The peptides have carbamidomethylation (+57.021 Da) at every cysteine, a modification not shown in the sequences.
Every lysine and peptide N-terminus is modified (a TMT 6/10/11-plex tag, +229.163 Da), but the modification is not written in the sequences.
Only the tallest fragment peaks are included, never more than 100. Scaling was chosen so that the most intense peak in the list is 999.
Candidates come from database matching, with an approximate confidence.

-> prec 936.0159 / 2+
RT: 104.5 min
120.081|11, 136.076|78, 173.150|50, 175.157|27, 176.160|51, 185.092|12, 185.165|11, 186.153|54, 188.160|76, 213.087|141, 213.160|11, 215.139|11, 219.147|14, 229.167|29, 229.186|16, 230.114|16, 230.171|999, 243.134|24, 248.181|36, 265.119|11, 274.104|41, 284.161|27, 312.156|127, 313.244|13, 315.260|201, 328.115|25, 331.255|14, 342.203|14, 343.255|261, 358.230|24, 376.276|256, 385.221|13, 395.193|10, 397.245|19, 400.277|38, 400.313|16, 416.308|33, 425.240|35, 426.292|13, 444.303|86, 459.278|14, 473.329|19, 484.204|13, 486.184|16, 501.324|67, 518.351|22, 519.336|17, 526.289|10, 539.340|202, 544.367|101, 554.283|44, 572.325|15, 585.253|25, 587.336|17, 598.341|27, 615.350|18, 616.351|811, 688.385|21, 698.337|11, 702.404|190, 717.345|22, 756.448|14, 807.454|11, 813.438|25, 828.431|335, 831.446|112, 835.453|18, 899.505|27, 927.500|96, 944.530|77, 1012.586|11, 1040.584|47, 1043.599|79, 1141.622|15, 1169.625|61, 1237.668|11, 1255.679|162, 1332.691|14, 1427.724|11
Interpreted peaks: 376.276 -> y1 +K, 539.340 -> y2 +Y, 702.404 -> y3 +Y, 831.446 -> y4 +E, 944.530 -> y5 +L, 1043.599 -> y6 +V, 1255.679 -> y8 +PD, 1427.724 -> y10 +GD, 343.255 -> b1 +L, 444.303 -> b2 +T, 501.324 -> b3 +G, 616.351 -> b4 +D, 828.431 -> b6 +PD, 927.500 -> b7 +V, 1040.584 -> b8 +L, 1169.625 -> b9 +E, 1332.691 -> b10 +Y, 813.438 -> y4-H2O, 1237.668 -> y8-H2O, 426.292 -> b2-H2O, 598.341 -> b4-H2O, 315.260 -> a1, 416.308 -> a2, 473.329 -> a3, 899.505 -> a7, 1012.586 -> a8, 185.092 -> int(DP-CO), 185.165 -> int(VL-CO), 213.087 -> int(DP), 213.160 -> int(VL), 215.139 -> int(LE-CO), 243.134 -> int(LE), 274.104 -> int(TGD), 312.156 -> int(PDV), 328.115 -> int(DPD), 342.203 -> int(VLE), 425.240 -> int(PDVL), 554.283 -> int(PDVLE), 717.345 -> int(PDVLEY), 136.076 -> immonium Y, 230.171 -> whole tag
Matches:
1) LTGDPDVLEYYK	confident
Mods: only the fixed ones; Molecular formula: C81[13C]8H137N15[15N]2O26; Theoretical neutral mass: 1870.0130 Da; Precursor error: +2.3 ppm; Intensity explained: 84%; Bond coverage: 10 of 11; Source protein: GRB2-associated-binding protein 1 (Gab1, Q9QYY0); Order not fixed by the main ion series: P5-D6

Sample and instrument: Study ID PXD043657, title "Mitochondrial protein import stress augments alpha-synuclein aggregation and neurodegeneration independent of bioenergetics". The sample under study is from Mus musculus. Sample conditions: material: spinal cord, Triton X-100 insoluble fraction; extract: 0.5% Triton X-100 insoluble fraction. Peptides were produced with trypsin as the protease. Instrument: Orbitrap Fusion Lumos.